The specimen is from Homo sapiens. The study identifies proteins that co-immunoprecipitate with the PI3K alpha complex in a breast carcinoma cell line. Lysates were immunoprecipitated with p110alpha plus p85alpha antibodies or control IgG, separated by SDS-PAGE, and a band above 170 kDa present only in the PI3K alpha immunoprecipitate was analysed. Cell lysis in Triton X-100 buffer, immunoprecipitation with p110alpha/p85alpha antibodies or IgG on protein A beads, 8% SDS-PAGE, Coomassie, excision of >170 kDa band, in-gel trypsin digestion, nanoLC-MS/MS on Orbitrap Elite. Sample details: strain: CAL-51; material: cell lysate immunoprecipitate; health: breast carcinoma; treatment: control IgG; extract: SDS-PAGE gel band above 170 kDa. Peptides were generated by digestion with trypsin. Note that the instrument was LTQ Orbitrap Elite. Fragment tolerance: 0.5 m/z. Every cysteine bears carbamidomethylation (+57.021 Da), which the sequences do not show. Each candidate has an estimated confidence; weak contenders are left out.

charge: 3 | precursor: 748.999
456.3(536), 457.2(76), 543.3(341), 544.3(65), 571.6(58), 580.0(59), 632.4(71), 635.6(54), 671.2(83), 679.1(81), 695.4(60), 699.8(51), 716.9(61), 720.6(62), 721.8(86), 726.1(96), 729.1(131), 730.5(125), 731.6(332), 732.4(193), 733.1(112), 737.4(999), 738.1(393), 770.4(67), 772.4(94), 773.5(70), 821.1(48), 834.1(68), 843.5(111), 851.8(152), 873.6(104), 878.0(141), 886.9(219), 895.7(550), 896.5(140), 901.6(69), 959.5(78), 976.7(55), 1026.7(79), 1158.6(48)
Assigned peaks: 456.3 is y4 | 543.3 is y5 +S | 671.2 is y6 +Q | 772.4 is y7 +T | 873.6 is y8 +T | 1158.6 is y11 +NGN | 580.0 is y11++ | 632.4 is b6 | 959.5 is b9 +DPD | 737.4 is b14++ | 851.8 is b16++ +TQ | 895.7 is b17++ +S | 457.2 is y4 isotope
Peptide call: FQGNANDPDQNGNTTQSPPSR (highly likely, 90%)
Mods: none; Formula: C90H137N31O37; Calculated monoisotopic mass: 2243.9792 Da; Bond coverage: 8 of 20; Precursor neutral mass: 2243.975 Da